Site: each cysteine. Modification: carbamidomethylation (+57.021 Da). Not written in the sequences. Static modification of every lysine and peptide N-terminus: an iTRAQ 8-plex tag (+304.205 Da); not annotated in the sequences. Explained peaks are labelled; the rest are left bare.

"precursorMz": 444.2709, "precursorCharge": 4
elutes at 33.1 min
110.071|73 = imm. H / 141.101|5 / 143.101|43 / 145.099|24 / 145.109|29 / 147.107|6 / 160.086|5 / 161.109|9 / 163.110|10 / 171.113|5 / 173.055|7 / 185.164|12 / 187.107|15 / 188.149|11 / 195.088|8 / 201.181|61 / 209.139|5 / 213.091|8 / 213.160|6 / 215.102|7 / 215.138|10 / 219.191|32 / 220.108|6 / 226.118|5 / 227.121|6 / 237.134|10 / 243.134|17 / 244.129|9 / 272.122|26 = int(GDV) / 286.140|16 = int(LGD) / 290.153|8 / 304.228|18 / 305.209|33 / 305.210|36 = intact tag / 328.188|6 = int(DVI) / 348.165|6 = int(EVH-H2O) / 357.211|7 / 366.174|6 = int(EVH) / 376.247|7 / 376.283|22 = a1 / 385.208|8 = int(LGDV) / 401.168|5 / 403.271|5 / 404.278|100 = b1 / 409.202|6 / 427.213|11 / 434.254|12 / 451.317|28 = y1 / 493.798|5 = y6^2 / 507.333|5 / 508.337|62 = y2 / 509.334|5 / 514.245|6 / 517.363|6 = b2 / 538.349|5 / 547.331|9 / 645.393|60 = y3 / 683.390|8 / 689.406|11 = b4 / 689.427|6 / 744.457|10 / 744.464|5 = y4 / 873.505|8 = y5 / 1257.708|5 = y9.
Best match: VLGDVIEVHGK [0.99]
Modified residues: only the fixed ones
Chemical formula: C66[13C]14H136N20[15N]2O22
Calculated monoisotopic mass: 1773.0610 Da
Precursor error: -3.7 ppm
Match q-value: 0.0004
From protein: Alpha-crystallin B chain (Cryab, P23927)
Residues: 93-103
Precursor neutral mass: 1773.054 Da

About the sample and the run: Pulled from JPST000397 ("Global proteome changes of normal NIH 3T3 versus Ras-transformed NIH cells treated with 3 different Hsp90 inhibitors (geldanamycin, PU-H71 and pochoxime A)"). This one is from Mus musculus. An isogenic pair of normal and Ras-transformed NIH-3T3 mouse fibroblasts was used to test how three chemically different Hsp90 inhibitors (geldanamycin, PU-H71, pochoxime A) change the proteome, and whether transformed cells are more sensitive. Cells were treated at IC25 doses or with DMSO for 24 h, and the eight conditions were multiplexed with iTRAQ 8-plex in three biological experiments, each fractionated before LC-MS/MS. Experimental condition: material: cultured fibroblast cells; time: 24 h treatment; medium: DMEM with 10% fetal bovine serum; mixed in run: normal NIH-3T3 and Ras-transformed NIH-3T3 cells treated with vehicle (DMSO), geldanamycin, PU-H71 or pochoxime A. The peptides come from proteins digested with trypsin. Which instrument? TripleTOF 5600.